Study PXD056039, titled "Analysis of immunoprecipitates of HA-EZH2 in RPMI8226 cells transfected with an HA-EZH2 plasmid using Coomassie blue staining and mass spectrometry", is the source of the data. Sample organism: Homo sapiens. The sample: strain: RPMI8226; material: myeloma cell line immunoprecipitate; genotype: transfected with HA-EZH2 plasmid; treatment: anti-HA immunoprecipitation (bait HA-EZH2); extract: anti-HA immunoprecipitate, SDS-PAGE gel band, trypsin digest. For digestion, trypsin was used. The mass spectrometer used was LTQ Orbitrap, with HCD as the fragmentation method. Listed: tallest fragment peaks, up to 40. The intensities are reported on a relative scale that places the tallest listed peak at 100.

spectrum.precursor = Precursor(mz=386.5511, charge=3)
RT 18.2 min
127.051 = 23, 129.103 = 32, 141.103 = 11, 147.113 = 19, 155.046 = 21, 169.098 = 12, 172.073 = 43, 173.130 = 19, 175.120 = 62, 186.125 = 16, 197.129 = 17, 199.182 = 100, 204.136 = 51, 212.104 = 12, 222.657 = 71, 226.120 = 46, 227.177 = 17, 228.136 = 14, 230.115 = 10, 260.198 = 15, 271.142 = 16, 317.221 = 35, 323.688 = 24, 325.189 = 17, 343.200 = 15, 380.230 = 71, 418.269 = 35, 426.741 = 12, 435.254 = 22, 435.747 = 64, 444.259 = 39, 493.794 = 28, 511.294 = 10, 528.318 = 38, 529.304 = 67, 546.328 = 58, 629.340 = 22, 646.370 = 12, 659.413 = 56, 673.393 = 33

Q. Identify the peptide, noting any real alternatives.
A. GNVQISDLRR [0.99]

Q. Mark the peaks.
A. b2-NH3 at 155.046 | b2 at 172.073 | y1 at 175.120 | y3 2+ at 222.657 | b3 at 271.142 | y5 2+ at 323.688 | y6 2+ at 380.230 | y7-H2O 2+ at 435.254 | y7-NH3 2+ at 435.747 | y7 2+ at 444.259 | y8 2+ at 493.794 | y5-NH3 at 629.340 | y5 at 646.370

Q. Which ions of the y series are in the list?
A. y1, y3, y5, y6, y7 and y8.